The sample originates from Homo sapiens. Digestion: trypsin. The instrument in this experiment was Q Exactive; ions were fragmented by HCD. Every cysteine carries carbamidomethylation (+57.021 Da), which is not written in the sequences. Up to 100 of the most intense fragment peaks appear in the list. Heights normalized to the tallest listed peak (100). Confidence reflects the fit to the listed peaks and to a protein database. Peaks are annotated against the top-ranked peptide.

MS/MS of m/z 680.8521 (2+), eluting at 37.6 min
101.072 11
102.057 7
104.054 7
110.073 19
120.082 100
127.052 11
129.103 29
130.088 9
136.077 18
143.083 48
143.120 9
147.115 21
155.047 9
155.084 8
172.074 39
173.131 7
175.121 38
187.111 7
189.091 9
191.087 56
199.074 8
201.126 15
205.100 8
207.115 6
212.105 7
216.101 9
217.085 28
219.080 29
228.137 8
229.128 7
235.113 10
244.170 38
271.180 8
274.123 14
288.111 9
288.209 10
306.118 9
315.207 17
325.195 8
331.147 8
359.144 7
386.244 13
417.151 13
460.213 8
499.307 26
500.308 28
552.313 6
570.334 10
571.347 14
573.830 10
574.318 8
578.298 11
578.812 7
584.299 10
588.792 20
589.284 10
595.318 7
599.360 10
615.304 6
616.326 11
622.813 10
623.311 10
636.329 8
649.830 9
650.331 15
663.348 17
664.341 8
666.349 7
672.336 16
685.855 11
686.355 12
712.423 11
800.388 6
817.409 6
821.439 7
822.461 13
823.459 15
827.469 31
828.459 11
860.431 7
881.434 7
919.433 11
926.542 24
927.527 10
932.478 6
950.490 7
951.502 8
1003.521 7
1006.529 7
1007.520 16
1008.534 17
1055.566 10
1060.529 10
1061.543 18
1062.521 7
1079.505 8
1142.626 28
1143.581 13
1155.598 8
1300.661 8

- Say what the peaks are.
  147.115 is y1, 244.170 is y2, 315.207 is y3, 386.244 is y4, 599.360 is y6, 827.469 is y8, 926.542 is y9, 1055.566 is y10, 1142.626 is y11, 219.080 is b2, 306.118 is b3, 129.103 is y1-H2O, 130.088 is y1-NH3, 417.151 is b4-H2O, 191.087 is a2, 672.336 is parent-NH3^2, 102.057 is Imm-E, 104.054 is Imm-M

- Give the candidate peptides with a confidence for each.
  SMSEVDLNVAAPK, 99%

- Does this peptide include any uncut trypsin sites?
  No, none.

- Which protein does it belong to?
  Neuroblast differentiation-associated protein AHNAK (AHNAK, Q09666), residues 570 to 582.